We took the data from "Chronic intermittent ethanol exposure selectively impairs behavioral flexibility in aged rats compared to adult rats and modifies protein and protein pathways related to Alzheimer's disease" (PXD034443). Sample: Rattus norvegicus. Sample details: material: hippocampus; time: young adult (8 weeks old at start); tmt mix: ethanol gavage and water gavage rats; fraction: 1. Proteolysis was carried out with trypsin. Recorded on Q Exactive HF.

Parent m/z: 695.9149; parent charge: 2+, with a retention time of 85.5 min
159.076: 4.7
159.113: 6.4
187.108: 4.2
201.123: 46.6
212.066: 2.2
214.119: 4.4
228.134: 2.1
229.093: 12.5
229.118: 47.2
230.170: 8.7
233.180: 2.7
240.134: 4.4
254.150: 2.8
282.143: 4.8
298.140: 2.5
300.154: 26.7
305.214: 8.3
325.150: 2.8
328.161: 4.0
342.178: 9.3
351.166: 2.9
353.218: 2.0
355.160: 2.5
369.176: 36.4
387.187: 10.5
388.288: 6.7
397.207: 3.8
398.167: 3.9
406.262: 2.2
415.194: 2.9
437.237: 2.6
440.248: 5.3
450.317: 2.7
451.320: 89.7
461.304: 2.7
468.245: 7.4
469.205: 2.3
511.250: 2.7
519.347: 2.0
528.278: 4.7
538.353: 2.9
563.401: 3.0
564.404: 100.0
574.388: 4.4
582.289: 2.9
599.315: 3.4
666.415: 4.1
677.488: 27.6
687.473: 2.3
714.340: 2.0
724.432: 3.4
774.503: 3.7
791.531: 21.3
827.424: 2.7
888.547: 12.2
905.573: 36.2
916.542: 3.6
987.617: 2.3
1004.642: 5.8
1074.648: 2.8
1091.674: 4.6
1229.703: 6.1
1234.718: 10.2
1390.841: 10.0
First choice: DLASVNNLLK[TMTpro]
Assignment confidence: 99%
Lower-ranked matches: none close
Mods: a TMTpro tag on K10
Elemental formula: C55[13C]7H108N14[15N]2O19
Calculated monoisotopic mass: 1389.8152 Da
Error: +0.0 ppm
Share of listed intensity explained: 81%
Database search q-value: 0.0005
Order not shown by the fragments: D1-L2
What each peak is: 451.320 [y1]; 564.404 [y2]; 677.488 [y3]; 791.531 [y4]; 905.573 [y5]; 1004.642 [y6]; 1091.674 [y7]; 229.118 [b2]; 300.154 [b3]; 387.187 [b4]; 714.340 [b7]; 827.424 [b8]; 774.503 [y4-NH3]; 888.547 [y5-NH3]; 987.617 [y6-NH3]; 1074.648 [y7-NH3]; 282.143 [b3-H2O]; 369.176 [b4-H2O]; 468.245 [b5-H2O]; 582.289 [b6-H2O]; 201.123 [a2]; 159.076 [internal AS]; 159.113 [internal SV-CO]; 187.108 [internal SV]; 214.119 [internal VN]; 228.134 [internal NL]; 229.093 [internal NN]; 328.161 [internal VNN]; 342.178 [internal NNL]; 415.194 [internal SVNN]; 305.214 [intact tag]